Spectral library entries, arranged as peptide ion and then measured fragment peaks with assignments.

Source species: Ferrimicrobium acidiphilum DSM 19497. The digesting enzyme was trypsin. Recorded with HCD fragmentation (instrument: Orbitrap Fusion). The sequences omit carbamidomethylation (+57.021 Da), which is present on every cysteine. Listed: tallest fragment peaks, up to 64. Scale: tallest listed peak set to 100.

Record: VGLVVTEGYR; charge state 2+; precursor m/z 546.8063
129.102 3 a2
147.113 2
157.097 4 b2
171.113 1 GL internal
171.149 2 VV-CO internal
173.384 5
173.403 7
175.119 3 y1
185.165 6 LV-CO internal
199.144 3 VV internal
213.160 5 LV internal
225.160 5
246.180 2
256.166 1
270.181 40 b3
324.228 2
341.255 16 a4
355.234 2
369.250 19 b4
395.203 9 y3
412.217 1 y7++
423.295 2
440.324 4 a5
448.197 4
452.288 2
468.319 3 b5
468.761 2 y8++
519.282 1
524.247 10 y4
537.798 2 precursor-H2O++
544.244 1
573.354 1
625.295 56 y5
638.321 4
638.653 3
647.654 20
647.989 13
671.345 3
671.680 3
680.678 4
681.014 4
686.681 2
706.351 2 y6-H2O
712.322 1
724.362 100 y6
738.342 1
805.415 2 y7-H2O
807.425 1
823.431 54 y7
866.404 1
936.514 7 y8
993.535 26 y9
Conf.: 0.99